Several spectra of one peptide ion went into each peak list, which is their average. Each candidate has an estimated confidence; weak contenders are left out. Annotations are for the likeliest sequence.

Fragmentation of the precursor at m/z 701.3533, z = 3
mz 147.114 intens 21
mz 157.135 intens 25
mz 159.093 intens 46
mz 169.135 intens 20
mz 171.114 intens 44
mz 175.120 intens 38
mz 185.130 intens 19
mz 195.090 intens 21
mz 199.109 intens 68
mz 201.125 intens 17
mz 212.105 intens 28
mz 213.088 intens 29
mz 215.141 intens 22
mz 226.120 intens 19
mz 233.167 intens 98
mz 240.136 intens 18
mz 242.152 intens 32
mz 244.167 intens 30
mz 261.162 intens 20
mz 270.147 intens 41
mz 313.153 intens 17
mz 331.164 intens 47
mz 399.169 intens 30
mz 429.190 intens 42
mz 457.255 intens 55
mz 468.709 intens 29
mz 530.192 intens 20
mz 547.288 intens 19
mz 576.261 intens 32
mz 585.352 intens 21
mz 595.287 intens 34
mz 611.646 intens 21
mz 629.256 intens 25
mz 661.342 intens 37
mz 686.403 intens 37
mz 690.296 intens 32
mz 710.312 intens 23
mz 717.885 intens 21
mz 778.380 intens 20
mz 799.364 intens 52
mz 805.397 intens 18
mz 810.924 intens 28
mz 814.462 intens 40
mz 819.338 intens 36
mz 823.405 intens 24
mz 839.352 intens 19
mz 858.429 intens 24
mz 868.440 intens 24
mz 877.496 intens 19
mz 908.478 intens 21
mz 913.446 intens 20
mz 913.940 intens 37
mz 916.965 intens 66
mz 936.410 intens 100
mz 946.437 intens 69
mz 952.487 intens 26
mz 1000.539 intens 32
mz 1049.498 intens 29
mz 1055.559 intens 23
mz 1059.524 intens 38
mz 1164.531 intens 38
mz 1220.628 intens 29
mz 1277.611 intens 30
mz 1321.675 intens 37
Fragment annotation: 159.093 is Imm-W, 171.114 is a2, 175.120 is y1, 199.109 is b2, 242.152 is a3, 270.147 is b3, 399.169 is internal PDW, 457.255 is y4, 585.352 is y5, 611.646 is y15^3, 661.342 is y11^2, 686.403 is y6, 717.885 is y12^2, 810.924 is y13^2, 814.462 is y7, 823.405 is b14^2, 868.440 is y14^2, 916.965 is y15^2, 952.487 is y16^2, 1000.539 is y8, 1220.628 is y10, 1321.675 is y11
Sequence: TPAPDWLTGYWQTKGPQR (prob. 99%)
PTMs: none
Chemical formula: C97H140N26O27
Monoisotopic mass: 2101.0381 Da
Backbone bonds with an ion: 13 of 17

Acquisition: Species sampled: Escherichia coli. For these spectra the fragmentation method was HCD.